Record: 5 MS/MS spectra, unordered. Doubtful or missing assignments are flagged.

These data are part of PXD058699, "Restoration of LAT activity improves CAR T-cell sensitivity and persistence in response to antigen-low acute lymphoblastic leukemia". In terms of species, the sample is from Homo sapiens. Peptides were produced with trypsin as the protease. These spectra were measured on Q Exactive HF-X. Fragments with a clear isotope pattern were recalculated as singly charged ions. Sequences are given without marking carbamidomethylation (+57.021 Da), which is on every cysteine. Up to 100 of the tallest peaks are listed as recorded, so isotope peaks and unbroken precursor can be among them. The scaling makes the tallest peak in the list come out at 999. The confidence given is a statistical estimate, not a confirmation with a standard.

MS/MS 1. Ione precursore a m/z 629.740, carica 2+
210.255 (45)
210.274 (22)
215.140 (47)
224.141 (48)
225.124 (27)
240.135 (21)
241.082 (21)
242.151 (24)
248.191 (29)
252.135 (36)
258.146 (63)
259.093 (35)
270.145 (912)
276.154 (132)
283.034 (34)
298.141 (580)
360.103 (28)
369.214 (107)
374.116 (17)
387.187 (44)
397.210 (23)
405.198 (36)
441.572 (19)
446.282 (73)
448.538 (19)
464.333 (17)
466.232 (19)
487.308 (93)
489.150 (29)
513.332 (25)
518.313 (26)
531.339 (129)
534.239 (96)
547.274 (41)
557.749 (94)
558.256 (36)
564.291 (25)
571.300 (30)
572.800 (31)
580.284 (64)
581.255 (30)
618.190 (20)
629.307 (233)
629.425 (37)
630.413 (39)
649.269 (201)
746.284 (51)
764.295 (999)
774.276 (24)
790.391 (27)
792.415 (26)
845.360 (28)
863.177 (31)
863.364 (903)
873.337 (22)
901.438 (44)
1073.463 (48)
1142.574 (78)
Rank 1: DS[Phospho]LVDDEEEK
Match confidence: 99%
Not ruled out: n/a
PTMs: phosphorylation on S2 | Chemical formula: C47H76N11O27P | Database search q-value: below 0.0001
Assigned peaks: 241.082 (internal EE-H2O), 258.146 (y2-H2O), 259.093 (internal EE), 276.154 (y2), 283.034 (b2), 298.141 (b3-H3PO4), 360.103 (internal DDE), 387.187 (y3-H2O), 397.210 (b4-H3PO4), 405.198 (y3), 489.150 (internal DDEE), 534.239 (y4), 649.269 (y5), 746.284 (y6-H2O), 764.295 (y6), 845.360 (y7-H2O), 863.364 (y7)

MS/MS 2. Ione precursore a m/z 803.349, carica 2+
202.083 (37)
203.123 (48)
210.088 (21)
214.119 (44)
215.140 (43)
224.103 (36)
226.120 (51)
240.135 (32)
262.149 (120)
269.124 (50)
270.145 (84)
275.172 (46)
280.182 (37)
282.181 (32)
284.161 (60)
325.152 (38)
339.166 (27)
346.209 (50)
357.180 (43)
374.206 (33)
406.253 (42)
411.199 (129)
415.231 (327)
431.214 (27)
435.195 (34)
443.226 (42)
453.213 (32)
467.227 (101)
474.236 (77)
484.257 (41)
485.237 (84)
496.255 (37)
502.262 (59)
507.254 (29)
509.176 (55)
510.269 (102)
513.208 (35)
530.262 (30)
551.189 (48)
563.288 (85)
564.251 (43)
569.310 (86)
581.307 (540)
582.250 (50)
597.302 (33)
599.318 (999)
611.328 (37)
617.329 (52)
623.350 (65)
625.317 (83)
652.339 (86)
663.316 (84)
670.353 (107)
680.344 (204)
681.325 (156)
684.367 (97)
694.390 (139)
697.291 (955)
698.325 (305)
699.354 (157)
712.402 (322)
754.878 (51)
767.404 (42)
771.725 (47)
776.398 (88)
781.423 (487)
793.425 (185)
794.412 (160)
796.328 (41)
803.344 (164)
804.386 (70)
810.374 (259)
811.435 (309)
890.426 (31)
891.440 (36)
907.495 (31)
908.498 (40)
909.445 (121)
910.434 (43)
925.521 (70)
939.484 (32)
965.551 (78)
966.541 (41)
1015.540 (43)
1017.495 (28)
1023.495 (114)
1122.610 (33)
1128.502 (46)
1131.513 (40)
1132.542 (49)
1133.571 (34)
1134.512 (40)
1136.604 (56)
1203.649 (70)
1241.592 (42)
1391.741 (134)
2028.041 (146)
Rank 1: TS[Phospho]VSQNVIPSS[Phospho]AQK
Match confidence: 45%
Not ruled out: TSVS[Phospho]QNVIPSS[Phospho]AQK (30%); T[Phospho]SVSQNVIPSS[Phospho]AQK (25%)
These differ only in where the modification sits.
Assigned peaks (best match): 214.119 (internal NV), 270.145 (b3-H3PO4), 275.172 (y2), 346.209 (y3), 357.180 (b4-H3PO4), 415.231 (y4-H3PO4), 485.237 (b5-H3PO4), 502.262 (y5-H3PO4), 513.208 (y4), 551.189 (internal PSS[Phospho]AQ), 599.318 (y6-H3PO4), 697.291 (y6), 712.402 (y7-H3PO4), 796.328 (b7), 810.374 (y7), 811.435 (b8-H3PO4), 891.440 (y8-H2O), 908.498 (b9-H3PO4), 909.445 (y8), 925.521 (y9-H3PO4), 1023.495 (y9), 1134.512 (y10-NH3)

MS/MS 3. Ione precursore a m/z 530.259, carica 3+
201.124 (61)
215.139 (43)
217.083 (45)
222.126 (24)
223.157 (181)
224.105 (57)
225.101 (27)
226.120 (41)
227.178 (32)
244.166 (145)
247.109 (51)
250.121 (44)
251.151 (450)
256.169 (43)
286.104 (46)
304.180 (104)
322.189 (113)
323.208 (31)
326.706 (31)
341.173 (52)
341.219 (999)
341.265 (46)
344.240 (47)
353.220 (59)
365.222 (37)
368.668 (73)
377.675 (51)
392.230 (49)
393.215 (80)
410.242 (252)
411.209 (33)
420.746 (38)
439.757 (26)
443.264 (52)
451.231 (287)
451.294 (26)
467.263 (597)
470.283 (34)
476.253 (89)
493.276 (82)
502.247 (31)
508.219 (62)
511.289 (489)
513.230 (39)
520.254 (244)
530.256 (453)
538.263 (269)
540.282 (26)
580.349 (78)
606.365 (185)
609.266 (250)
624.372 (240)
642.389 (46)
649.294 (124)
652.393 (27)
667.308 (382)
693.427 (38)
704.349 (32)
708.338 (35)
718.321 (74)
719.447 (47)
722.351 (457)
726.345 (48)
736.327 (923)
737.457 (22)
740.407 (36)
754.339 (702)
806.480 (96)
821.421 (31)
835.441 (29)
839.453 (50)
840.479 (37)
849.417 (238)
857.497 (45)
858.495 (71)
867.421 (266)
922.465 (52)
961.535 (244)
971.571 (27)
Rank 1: HLAESESLLTS[Phospho]PPK
Match confidence: 99%
Not ruled out: n/a
PTMs: phosphorylation on S11 | Chemical formula: C66H110N17O26P | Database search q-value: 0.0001
Assigned peaks: 201.124 (internal SL), 215.139 (internal LT), 217.083 (internal ES), 223.157 (a2), 226.120 (b4^2+), 227.178 (internal LL), 244.166 (y2), 251.151 (b2), 304.180 (b3-H2O), 322.189 (b3), 323.208 (y3-H2O), 341.219 (y3), 368.668 (b7-H2O^2+), 377.675 (b7^2+), 410.242 (y4-H3PO4), 451.231 (b4), 508.219 (y4), 511.289 (y5-H3PO4), 520.254 (b5-H2O), 538.263 (b5), 609.266 (y5), 624.372 (y6-H3PO4), 649.294 (b6-H2O), 667.308 (b6), 704.349 (y6-H2O), 722.351 (y6), 726.345 (a7), 736.327 (b7-H2O), 737.457 (y7-H3PO4), 754.339 (b7), 835.441 (y7), 849.417 (b8-H2O), 867.421 (b8), 922.465 (y8)

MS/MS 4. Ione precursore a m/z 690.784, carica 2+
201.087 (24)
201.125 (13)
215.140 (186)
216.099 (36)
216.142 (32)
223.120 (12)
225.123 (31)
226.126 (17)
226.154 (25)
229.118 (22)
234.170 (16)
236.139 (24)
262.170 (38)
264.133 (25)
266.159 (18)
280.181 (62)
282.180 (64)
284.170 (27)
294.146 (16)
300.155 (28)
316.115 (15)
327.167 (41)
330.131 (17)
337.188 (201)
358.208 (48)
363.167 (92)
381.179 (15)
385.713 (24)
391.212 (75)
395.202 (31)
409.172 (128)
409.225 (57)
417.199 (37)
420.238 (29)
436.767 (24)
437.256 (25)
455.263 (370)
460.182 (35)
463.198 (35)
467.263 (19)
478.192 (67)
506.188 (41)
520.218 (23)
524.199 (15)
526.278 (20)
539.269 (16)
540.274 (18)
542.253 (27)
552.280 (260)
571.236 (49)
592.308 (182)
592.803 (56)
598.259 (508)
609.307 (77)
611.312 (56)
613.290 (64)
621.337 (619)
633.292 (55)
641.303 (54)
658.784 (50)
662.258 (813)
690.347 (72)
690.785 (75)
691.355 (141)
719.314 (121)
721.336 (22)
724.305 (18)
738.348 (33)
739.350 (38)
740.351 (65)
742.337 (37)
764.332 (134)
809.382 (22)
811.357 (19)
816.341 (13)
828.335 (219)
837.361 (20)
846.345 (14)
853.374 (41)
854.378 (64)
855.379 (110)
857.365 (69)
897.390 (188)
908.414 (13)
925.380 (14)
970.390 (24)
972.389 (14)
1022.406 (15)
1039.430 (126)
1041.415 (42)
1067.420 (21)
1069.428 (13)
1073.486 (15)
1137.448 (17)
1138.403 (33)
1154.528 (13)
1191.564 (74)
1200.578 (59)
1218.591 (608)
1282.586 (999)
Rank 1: M[Oxidation]RDAGDPS[Phospho]PPNK
Match confidence: 90%
Not ruled out: n/a
PTMs: oxidation on M1 and phosphorylation on S8 | Chemical formula: C52H86N17O23PS | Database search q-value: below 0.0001
Assigned peaks: 358.208 (y3), 455.263 (y4), 463.198 (b9-H3PO4^2+), 598.259 (b6-CH4SO), 621.337 (y6-H3PO4), 658.784 (prec-CH4SO^2+), 662.258 (b6), 690.785 (prec^2+), 719.314 (y6), 816.341 (y7-H2O), 828.335 (b8-H3PO4), 925.380 (b9-H3PO4)

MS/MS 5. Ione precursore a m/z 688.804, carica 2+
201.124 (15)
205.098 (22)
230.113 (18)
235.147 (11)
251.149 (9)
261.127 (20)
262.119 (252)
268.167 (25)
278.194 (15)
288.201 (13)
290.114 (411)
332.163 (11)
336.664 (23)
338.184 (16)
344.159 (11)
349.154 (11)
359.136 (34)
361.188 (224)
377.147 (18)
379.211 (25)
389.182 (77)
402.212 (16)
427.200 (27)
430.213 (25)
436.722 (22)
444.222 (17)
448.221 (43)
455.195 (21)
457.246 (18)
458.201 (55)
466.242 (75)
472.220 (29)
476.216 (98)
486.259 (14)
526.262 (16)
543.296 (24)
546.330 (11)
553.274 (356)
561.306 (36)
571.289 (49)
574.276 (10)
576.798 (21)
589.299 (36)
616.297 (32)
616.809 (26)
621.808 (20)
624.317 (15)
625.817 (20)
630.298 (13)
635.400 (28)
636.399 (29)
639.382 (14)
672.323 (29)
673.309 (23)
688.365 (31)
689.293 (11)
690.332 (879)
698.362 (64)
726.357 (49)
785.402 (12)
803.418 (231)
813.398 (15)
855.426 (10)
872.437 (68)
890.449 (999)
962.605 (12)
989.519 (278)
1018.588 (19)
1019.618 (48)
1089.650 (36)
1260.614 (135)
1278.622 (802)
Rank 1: GS[Phospho]YVSIHSSGFR
Match confidence: 99%
Not ruled out: n/a
PTMs: phosphorylation on S2 | Chemical formula: C57H86N17O21P | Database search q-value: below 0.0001
Assigned peaks: 201.124 (internal SI), 205.098 (internal GF), 251.149 (internal IH), 290.114 (b3-H3PO4), 336.664 (y6-H2O^2+), 338.184 (internal SIH), 379.211 (y3), 389.182 (b4-H3PO4), 402.212 (y7^2+), 436.722 (y8-H2O^2+), 466.242 (y4), 476.216 (b5-H3PO4), 486.259 (y9-H2O^2+), 553.274 (y5), 576.798 (y10^2+), 589.299 (b6-H3PO4), 672.323 (y6-H2O), 673.309 (y6-NH3), 726.357 (b7-H3PO4), 785.402 (y7-H2O), 803.418 (y7), 813.398 (b8-H3PO4), 872.437 (y8-H2O), 890.449 (y8), 989.519 (y9)